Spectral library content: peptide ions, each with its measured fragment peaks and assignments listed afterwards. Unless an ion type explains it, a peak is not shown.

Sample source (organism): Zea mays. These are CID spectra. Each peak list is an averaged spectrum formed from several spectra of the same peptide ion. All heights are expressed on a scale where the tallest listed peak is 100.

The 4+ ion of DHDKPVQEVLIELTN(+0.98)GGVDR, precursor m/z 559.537
x 446.230 height 13 id y(4)+
x 475.215 height 21 id b(8)++
x 503.250 height 54 id y(5)+
x 524.750 height 36 id b(9)++
x 581.290 height 51 id b(10)++
x 600.266 height 15 id y(6)-H2O+
x 618.275 height 100 id y(6)+
x 637.829 height 17 id b(11)++
x 692.325 height 12 id b(6)+
x 701.310 height 15 id y(7)-H2O+
x 702.350 height 14 id b(12)++
x 719.322 height 80 id y(7)+
x 832.402 height 16 id y(8)+
x 943.434 height 10 id y(9)-H2O+
x 949.428 height 12 id b(8)+
x 1048.494 height 17 id b(9)+
x 1161.574 height 11 id b(10)+
P(correct): 99%